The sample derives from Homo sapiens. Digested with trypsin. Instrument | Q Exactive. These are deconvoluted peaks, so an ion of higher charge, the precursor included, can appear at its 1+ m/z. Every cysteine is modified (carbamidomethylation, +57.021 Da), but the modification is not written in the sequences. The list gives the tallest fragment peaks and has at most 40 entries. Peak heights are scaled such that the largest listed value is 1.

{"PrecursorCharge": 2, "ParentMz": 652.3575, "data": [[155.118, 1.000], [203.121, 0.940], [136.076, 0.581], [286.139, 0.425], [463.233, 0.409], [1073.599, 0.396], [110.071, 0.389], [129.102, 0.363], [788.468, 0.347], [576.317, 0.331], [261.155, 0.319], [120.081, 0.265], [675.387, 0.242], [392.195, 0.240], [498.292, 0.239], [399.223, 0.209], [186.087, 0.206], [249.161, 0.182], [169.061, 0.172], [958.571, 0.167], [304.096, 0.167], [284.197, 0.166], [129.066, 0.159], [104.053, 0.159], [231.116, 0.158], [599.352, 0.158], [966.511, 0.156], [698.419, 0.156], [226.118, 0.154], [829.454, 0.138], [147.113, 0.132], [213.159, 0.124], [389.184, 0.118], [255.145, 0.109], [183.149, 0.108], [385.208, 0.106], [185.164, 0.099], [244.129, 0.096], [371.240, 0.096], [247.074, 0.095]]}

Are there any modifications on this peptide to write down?
No, none to report.

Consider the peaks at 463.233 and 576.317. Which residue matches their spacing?
Gap of 113.084 observed, consistent with residue mass 113.084 for leucine or isoleucine (L/I).

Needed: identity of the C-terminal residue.
Residue: lysine (K).

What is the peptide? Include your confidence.
VMDGLLVIAMNK
Chance of being right: 99%
Also possible: n/a

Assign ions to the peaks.
104.05,immonium M
129.10,y1-H2O
147.11,y1
203.12,a2
231.12,b2
244.13,y2-NH3
261.16,y2
284.20,internal GLL
286.14,internal DGL
304.10,internal MDG
392.20,y3
399.22,internal DGLL
463.23,y4
576.32,y5
675.39,y6
788.47,y7
958.57,y9
1073.60,y10

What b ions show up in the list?
b2.

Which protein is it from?
Exosome complex component RRP45 (EXOSC9, Q06265), residues 216 to 227.

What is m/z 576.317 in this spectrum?
Ion y5 is the peak at m/z 576.317: the last 5 residues (IAMNK), charge 1+.